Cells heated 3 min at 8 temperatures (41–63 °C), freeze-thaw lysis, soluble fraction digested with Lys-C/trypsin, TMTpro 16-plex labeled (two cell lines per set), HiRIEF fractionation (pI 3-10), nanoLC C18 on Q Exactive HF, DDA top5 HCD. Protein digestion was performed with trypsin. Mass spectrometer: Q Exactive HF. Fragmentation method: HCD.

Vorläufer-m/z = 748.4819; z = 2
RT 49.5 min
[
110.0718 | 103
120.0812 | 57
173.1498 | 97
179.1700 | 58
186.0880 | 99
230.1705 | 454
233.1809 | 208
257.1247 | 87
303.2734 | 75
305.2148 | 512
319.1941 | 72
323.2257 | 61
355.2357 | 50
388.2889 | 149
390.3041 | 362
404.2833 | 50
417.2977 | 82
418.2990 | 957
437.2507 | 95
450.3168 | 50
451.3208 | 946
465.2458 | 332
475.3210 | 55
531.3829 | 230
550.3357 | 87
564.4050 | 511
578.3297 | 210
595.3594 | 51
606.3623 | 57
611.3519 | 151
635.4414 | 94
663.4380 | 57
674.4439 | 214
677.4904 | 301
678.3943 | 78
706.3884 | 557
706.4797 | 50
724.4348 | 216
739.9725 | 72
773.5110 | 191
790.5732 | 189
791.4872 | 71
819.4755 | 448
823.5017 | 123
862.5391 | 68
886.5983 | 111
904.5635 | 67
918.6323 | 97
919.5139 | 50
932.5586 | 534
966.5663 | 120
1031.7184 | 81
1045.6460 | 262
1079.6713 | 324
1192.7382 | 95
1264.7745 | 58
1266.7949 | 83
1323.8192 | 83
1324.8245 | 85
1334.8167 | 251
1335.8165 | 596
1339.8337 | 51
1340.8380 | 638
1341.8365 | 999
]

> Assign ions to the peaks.
m/z 451.3208: y1 +K(+304.21)
m/z 564.4050: y2 +L
m/z 677.4904: y3 +L
m/z 790.5732: y4 +L
m/z 918.6323: y5 +Q
m/z 1031.7184: y6 +L
m/z 465.2458: b1 +(+304.21)-C(+57.02)
m/z 578.3297: b2 +L
m/z 706.3884: b3 +Q
m/z 819.4755: b4 +L
m/z 932.5586: b5 +L
m/z 1045.6460: b6 +L
m/z 437.2507: a1
m/z 550.3357: a2
m/z 678.3943: a3
m/z 904.5635: a5
m/z 739.9725: p-NH3^2
m/z 355.2357: LQL internal
m/z 305.2148: cleaved tag

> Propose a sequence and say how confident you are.
  (+304.21)-C(+57.02)LQLLLK(+304.21) [0.98]

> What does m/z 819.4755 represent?
That peak, m/z 819.4755, is b4: the first 4 residues (CLQL), charge 1+.